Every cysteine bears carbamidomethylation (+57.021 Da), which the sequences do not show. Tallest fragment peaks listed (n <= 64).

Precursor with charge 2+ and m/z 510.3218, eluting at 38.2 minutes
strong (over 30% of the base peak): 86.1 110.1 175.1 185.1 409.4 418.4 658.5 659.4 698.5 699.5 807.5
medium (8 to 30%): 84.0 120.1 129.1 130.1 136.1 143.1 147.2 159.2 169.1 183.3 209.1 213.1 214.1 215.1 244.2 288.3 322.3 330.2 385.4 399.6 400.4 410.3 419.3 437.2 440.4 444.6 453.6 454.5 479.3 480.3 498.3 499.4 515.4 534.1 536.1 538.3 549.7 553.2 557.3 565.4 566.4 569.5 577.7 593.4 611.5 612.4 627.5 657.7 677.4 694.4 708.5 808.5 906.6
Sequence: IAHSLLPLR, 0.99
Modifications: none; Chemical formula: C47H82N14O11; Theoretical neutral mass: 1018.6287 Da; Explained intensity: 28%; Bond coverage: 8 of 8; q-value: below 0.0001; Protein match: Myosin F (TGME49_278870, A0A125YRU2); Residues: 1858-1866; Neutral mass: 1018.629 Da
Identified fragments:
immonium H 110.1
y1 175.1
b2 185.1
y2 288.3
b3 322.3
y3 385.4
y7-H2O++ or b4 409.4
y7++ 418.4
y4 498.3
y5 611.5
y5 13C 612.4
y6 698.5
y8 906.6

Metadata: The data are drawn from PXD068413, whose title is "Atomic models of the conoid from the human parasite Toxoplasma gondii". In terms of species, the sample is from Toxoplasma gondii. Proteolysis was carried out with trypsin. What were the spectra measured on? Orbitrap Eclipse. Fragment tolerance: 0.5 m/z.